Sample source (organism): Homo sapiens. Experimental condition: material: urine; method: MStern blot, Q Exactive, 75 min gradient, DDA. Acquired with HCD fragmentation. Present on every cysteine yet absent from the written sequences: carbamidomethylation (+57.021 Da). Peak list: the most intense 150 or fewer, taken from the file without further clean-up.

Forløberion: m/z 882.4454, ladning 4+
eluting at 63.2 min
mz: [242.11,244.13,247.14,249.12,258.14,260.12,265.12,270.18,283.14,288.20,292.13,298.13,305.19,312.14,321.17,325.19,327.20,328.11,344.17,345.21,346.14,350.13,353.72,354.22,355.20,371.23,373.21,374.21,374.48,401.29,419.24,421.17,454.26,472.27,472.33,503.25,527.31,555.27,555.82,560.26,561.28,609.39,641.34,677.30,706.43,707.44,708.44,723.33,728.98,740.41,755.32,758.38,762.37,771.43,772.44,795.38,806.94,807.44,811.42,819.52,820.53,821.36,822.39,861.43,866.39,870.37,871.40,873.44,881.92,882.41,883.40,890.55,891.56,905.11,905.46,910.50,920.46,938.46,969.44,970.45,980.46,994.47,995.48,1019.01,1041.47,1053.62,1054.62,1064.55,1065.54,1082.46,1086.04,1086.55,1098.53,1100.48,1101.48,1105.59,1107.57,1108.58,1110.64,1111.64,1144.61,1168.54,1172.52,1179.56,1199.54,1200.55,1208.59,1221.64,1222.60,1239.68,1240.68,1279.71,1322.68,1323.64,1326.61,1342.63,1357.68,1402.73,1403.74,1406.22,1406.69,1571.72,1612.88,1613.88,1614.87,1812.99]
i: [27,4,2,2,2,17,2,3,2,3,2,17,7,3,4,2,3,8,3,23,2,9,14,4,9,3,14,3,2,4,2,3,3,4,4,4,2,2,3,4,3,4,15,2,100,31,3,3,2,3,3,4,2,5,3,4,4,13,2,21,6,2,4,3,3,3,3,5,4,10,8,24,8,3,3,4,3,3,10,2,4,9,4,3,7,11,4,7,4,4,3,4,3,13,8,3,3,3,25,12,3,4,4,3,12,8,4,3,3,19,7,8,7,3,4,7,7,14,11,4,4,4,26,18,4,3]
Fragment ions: 288.20: y2, 401.29: y3, 472.33: y4, 609.39: y5, 305.19: y5^2, 706.43: y6, 353.72: y6^2, 819.52: y7, 890.55: y8, 1053.62: y9, 527.31: y9^2, 1110.64: y10, 555.82: y10^2, 1239.68: y11, 1402.73: y12, 1612.88: y14, 806.94: y14^2, 1812.99: y16, 1406.22: y26^2, 344.17: b3, 345.21: y6-NH3^2, 242.11: int. TTG-H2O, 258.14: int. GVT, 260.12: int. TTG, 270.18: int. GIV, 292.13: int. GYA, 350.13: int. YEG, 371.23: int. TGIV, 373.21: int. TTGI, 374.21: int. PIY, 419.24: int. ALPH, 421.17: int. EGYA, 503.25: int. PIYE, 723.33: int. PIYEGY, 354.22: y6^2 M+1, 707.44: y6 M+1, 708.44: y6 M+2, 891.56: y8 M+1, 1054.62: y9 M+1, 1111.64: y10 M+1, 1240.68: y11 M+1, 1403.74: y12 M+1, 1613.88: y14 M+1
Assignment: (carb)-SGRTTGIVMDSGDGVTHTVPIYEGYALPHAILR - 0.90
Mods: carbamylation on the N-terminus | Elemental formula: C154H244N44O49S | Calculated mass: 3525.7675 Da | Intensity explained: 57% | Bonds covered: 15 of 32